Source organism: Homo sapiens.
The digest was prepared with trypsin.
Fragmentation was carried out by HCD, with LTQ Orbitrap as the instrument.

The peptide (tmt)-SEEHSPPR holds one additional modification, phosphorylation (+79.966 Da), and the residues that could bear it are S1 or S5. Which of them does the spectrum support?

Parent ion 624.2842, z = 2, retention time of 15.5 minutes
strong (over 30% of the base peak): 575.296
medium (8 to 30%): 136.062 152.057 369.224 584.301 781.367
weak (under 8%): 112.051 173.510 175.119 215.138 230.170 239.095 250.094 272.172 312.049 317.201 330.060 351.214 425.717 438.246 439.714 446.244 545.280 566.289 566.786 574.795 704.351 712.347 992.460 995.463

Looking at b1+ at 317.201, b2+ at 446.244 and b4+ at 712.347, the match is with S5, not with S1. The modification is assigned to S5: (tmt)-SEEHS(ph)PPR.

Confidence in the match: 99%
Matched peaks: 175.119 [y1+] | 230.170 [intact tag] | 272.172 [y2+] | 317.201 [b1+] | 351.214 [y3-H2O+] | 369.224 [y3+] | 438.246 [y4-H3PO4+] | 439.714 [b6-H3PO4++] | 446.244 [b2+] | 704.351 [y6-H3PO4+] | 712.347 [b4+] | 781.367 [b5-H3PO4+]